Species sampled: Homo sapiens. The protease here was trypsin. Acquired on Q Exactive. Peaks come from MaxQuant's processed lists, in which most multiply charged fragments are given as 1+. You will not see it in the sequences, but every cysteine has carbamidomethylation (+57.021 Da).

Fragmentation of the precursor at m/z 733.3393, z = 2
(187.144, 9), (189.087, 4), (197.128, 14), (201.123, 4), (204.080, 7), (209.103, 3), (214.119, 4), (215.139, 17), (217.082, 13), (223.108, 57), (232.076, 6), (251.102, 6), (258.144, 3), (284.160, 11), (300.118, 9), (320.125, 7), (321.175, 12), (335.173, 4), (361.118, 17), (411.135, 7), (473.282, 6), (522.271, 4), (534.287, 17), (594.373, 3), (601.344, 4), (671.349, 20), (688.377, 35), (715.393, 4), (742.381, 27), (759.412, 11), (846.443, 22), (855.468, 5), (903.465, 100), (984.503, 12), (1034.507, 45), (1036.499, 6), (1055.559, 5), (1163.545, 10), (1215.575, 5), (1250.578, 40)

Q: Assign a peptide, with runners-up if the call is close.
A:
  SYCAEIAHNVSSK [99%]

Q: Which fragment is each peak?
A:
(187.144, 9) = ?, (189.087, 4) = ?, (197.128, 14) = ?, (201.123, 4) = ?, (204.080, 7) = ?, (209.103, 3) = ?, (214.119, 4) = ?, (215.139, 17) = ?, (217.082, 13) = ?, (223.108, 57) = a2, (232.076, 6) = ?, (251.102, 6) = b2, (258.144, 3) = ?, (284.160, 11) = ?, (300.118, 9) = ?, (320.125, 7) = ?, (321.175, 12) = y3, (335.173, 4) = ?, (361.118, 17) = internal CAE, (411.135, 7) = b3, (473.282, 6) = ?, (522.271, 4) = ?, (534.287, 17) = y5, (594.373, 3) = ?, (601.344, 4) = ?, (671.349, 20) = y6, (688.377, 35) = ?, (715.393, 4) = ?, (742.381, 27) = y7, (759.412, 11) = ?, (846.443, 22) = ?, (855.468, 5) = y8, (903.465, 100) = ?, (984.503, 12) = y9, (1034.507, 45) = ?, (1036.499, 6) = ?, (1055.559, 5) = y10, (1163.545, 10) = ?, (1215.575, 5) = y11, (1250.578, 40) = ?